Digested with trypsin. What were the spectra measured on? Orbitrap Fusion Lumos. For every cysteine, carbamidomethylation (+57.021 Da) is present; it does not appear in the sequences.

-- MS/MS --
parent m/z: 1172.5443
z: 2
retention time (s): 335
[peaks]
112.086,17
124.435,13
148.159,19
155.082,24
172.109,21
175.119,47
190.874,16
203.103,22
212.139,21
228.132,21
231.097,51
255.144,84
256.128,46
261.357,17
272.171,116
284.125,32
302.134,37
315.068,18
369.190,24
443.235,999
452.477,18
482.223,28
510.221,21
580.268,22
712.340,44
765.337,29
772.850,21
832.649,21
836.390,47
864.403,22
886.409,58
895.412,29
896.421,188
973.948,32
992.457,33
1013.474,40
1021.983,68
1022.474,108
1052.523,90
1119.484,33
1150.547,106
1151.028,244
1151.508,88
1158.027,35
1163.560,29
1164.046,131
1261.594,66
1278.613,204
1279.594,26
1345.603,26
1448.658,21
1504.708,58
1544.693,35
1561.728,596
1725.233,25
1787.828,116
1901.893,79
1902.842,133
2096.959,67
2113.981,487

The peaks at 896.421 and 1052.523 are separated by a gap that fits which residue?
The match is arginine (R): gap 156.102, residue mass 156.101.

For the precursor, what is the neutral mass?
Applying (m/z − 1.00728) × 2 yields 2343.074 Da.

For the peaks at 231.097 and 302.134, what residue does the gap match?
The residue mass of alanine (A) is 71.037, which matches the gap of 71.037.

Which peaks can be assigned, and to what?
112.086 imm R-NH3
155.082 int. PG
175.119 y(1)
203.103 a(2)
231.097 b(2)
255.144 y(2)-NH3
256.128 int. PGT
272.171 y(2)
284.125 b(3)-H2O
302.134 b(3)
369.190 y(3)-NH3
443.235 y(4)
482.223 int. PGTPE
510.221 int. PEGPE
712.340 y(7)
765.337 b(8)-H2O
772.850 y(15)-NH3++
896.421 y(9)
1013.474 y(20)-NH3++
1021.983 y(20)++
1052.523 y(10)
1261.594 y(12)-NH3
1278.613 y(12)
1448.658 b(14)
1504.708 y(14)
1544.693 y(15)-NH3
1561.728 y(15)
1787.828 y(17)
2096.959 y(21)-NH3
2113.981 y(21)

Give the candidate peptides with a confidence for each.
TEAPGTPEGPEPERPSPGDGNPR
Assignment confidence: very high, 99%

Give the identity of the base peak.
Identity of m/z 443.235: y(4) - the last 4 residues (GNPR), charge 1+.

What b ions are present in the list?
b2, b3 and b14.